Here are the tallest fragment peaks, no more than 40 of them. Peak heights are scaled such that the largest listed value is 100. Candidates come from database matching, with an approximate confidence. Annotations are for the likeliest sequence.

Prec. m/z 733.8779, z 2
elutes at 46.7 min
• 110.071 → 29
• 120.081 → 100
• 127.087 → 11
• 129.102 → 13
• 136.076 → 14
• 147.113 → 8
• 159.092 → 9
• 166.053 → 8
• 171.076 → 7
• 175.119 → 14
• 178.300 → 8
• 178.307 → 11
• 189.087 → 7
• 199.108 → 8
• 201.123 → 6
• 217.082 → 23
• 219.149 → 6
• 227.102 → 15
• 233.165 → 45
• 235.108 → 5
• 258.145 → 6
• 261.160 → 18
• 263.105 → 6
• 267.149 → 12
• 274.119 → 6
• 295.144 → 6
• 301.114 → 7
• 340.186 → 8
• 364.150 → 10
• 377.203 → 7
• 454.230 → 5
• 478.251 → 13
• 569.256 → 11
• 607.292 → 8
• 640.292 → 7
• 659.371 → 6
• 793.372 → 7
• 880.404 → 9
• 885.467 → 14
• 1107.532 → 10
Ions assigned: y1 +K (147.113), y3 +TE (377.203), y4 +T (478.251), y5 +E (607.292), y6 +W (793.372), y7 +S (880.404), y10 +GGL (1107.532), b2 +LF (261.160), y1-H2O (129.102), y2-H2O (258.145), a2 (233.165), int(LS) (201.123), int(SW) (274.119), immonium F (120.081), immonium W (159.092)
Candidate: LFVGGLSWETTEK
Match confidence: 99%
Next best: n/a
Modified residues: none
Calculated monoisotopic mass: 1465.7453 Da
Intensity explained: 51%
Bond coverage: 8 of 12
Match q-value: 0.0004
Protein match: RRM domain-containing protein (O3P69_004310, A0AAW0UHK1)
Position in protein: 59-71
Measured neutral mass: 1465.741 Da

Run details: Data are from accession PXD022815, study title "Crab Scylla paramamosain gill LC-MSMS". The biological material was derived from Scylla paramamosain. Peptides were produced with trypsin as the protease. Measured on Orbitrap Fusion Lumos (HCD).